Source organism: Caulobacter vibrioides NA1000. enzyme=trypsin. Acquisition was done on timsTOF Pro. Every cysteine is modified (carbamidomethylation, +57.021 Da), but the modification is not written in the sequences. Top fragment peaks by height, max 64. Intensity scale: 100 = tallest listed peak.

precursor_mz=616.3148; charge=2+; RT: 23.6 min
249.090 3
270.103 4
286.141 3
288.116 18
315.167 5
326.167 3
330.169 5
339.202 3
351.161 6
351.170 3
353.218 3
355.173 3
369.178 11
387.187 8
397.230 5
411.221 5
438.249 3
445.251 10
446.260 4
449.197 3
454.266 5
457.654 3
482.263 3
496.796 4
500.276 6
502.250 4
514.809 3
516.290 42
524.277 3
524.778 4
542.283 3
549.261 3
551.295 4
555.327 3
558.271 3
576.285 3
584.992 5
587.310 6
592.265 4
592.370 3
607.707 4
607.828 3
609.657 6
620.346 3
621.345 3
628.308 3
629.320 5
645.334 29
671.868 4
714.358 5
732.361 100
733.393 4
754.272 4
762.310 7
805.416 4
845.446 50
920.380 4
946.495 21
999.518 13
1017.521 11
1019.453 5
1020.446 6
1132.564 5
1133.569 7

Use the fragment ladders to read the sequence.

Precursor record: m/z 616.3148 | charge 2+ | neutral mass 1230.615 Da.

Reading from the C-terminal end, the y series starts at water plus a proton (19.018):
y(n) 445.251: +426.233 = an unassigned stretch
y(n) 516.290: +71.039 = A
y(n) 645.334: +129.044 = E
y(n) 732.361: +87.027 = S
y(n) 845.446: +113.085 = L/I
y(n) 946.495: +101.049 = T
y(n) 1017.521: +71.026 = A
y(n) 1132.564: +115.043 = D
From the final y ion to the whole peptide (MH+): 99.06 = V

Stepping through the b ions from the N-terminus, beginning from a proton (1.007):
b(n) 286.141: +285.134 = a gap that may be E + R, or V + W (this step gives no order)
b(n) 387.187: +101.046 = T
b(n) 500.276: +113.089 = L/I
b(n) 587.310: +87.034 = S

Sequence with mass gaps: VDATLSEA[gap 426.233]. L is written for L/I.

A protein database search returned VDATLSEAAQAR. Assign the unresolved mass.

Gap 426.233 -> AQAR (426.234)
Its calculated mass is 1230.620 Da, and the precursor gives 1230.615.

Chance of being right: 99%
Ion assignments:
mz,ion
445.251,y4
516.290,y5
645.334,y6
732.361,y7
845.446,y8
946.495,y9
1017.521,y10
1132.564,y11
286.141,b3
387.187,b4
500.276,b5
587.310,b6
628.308,y6-NH3
714.358,y7-H2O
999.518,y10-H2O
558.271,y11-NH3^2
369.178,b4-H2O
482.263,b5-H2O
330.169,internal LSE
1133.569,y11 iso1